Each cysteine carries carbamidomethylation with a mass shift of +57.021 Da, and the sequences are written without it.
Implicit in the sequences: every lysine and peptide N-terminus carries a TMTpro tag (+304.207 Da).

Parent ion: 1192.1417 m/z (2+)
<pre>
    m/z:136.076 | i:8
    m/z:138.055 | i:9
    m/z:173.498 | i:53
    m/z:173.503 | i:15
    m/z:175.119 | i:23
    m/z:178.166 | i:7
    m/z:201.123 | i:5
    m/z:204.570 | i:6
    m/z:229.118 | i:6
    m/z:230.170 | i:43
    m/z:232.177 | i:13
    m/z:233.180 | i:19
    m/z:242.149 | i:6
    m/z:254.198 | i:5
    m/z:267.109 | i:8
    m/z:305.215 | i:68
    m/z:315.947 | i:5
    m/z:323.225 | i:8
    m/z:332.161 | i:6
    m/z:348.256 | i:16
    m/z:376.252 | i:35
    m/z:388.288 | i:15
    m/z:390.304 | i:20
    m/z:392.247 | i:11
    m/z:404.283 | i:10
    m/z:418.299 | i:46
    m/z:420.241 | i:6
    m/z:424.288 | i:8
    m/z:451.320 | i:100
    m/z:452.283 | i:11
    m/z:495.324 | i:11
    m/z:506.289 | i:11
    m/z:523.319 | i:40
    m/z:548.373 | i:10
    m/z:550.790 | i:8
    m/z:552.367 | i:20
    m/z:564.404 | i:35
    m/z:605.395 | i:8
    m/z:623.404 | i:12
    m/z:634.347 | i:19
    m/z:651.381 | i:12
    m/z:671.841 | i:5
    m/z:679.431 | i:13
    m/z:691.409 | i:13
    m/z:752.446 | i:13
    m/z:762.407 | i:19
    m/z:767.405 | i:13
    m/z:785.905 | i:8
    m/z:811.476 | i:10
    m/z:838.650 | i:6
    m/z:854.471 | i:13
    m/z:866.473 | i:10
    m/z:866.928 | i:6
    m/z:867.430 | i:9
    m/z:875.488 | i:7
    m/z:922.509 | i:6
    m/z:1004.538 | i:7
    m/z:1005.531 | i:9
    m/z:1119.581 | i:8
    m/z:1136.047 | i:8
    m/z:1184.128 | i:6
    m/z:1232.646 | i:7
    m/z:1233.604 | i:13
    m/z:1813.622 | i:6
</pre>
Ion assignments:
451.320,y1 +K
564.404,y2 +I
679.431,y3 +D
392.247,b1 +S
506.289,b2 +N
634.347,b3 +Q
762.407,b4 +Q
875.488,b5 +L
1004.538,b6 +E
1233.604,b8 +ND
866.473,y12-H2O^2
305.215,intact tag
Match: SNQQLENDLNLMDIK
Confidence: almost certain
Mods: only the fixed ones | Calculated mass: 2382.2710 Da | Precursor error: -0.9 ppm | Cleavages seen: 10 of 14 | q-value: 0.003 | Protein: IQ motif containing GTPase activating protein 1 (Iqgap1, A0A8I6AJK7) | Protein positions: 1021-1035 | Organism: Rattus norvegicus | Observed mass: 2382.269 Da | Order not fixed by the main ion series: N7-D8, L9-M12

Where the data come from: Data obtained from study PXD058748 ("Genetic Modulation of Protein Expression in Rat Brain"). Source species: Rattus norvegicus. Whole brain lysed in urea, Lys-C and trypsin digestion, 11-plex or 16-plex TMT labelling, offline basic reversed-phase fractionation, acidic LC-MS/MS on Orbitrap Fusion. The sample: material: whole brain. Enzyme used for proteolysis: trypsin. Instrument = Orbitrap Fusion; fragmentation = HCD.